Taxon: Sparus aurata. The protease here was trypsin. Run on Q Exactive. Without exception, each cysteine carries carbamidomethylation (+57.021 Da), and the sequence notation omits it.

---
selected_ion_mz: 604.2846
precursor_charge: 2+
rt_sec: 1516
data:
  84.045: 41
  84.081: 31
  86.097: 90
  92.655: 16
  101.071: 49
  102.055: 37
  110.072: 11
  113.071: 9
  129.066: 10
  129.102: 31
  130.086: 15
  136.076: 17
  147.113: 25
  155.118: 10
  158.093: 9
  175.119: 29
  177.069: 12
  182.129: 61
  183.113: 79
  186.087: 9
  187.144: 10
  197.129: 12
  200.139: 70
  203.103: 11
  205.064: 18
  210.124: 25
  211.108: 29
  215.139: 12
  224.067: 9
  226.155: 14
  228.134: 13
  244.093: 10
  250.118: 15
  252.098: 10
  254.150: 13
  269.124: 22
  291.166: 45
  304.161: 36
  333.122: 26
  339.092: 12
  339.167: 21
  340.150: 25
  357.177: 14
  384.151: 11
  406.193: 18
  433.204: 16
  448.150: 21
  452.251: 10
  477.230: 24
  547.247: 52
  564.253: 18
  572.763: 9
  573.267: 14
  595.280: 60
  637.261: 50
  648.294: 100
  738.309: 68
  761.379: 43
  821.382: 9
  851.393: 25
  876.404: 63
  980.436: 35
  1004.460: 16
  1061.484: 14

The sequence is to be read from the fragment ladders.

With m/z 604.2846 and charge 2+, the precursor has a neutral mass of 1206.555 Da.

The y series is read from the C-terminus and starts from water plus a proton (19.018):
y1 147.113: +128.095 = K
y3 291.166: +144.053 = perhaps G + S (order unknown)
y4 406.193: +115.027 = D
y5 477.230: +71.037 = A
y6 637.261: +160.031 = C(+57.02)
y7 738.309: +101.048 = T
y8 851.393: +113.084 = L/I
y9 980.436: +129.043 = E
The whole peptide (MH+) lies 227.13 above the last y ion, matching perhaps A + R, or L/I + N, or Q + V (order unknown)

Reading the b ions from the N-terminus, with a proton (1.007) as the start:
b2 228.134: +227.127 = perhaps A + R, or L/I + N, or Q + V (order unknown)
b3 357.177: +129.043 = E

Partial sequence: [227.127]ELTCAD[144.053]K. Mass does not tell L from I, so L stands for either.

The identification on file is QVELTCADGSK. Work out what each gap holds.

227.127 = QV (calculated 227.127)
144.053 = GS (calculated 144.053)
Peptide mass: 1206.555 Da (calculated).

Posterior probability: 0.99
Peak labels:
  84.045 imm E-H2O
  84.081 imm K-NH3
  86.097 imm L/I
  101.071 a1+
  102.055 imm E
  129.102 y1-H2O+
  130.086 y1-NH3+
  147.113 y1+
  187.144 LT-CO internal
  197.129 LT-H2O internal
  200.139 a2+
  210.124 b2-H2O+
  211.108 b2-NH3+
  215.139 LT internal
  228.134 b2+
  244.093 ADG internal
  291.166 y3+
  339.167 b3-H2O+
  340.150 b3-NH3+
  357.177 b3+
  406.193 y4+
  452.251 b4-H2O+
  477.230 y5+
  595.280 prec-H2O++
  637.261 y6+
  738.309 y7+
  851.393 y8+
  980.436 y9+
  1061.484 y10-H2O+
Likely also present: M[Oxidation]GQDLTNEER, 2+, precursor 604.76. Ions: y1+ 175.119, b2+ 205.064, y2+ 304.161, b3+ 333.122, y3+ 433.204, b4+ 448.150, y4+ 547.247, y5+ 648.294, y6+ 761.379, y7+ 876.404, y8+ 1004.460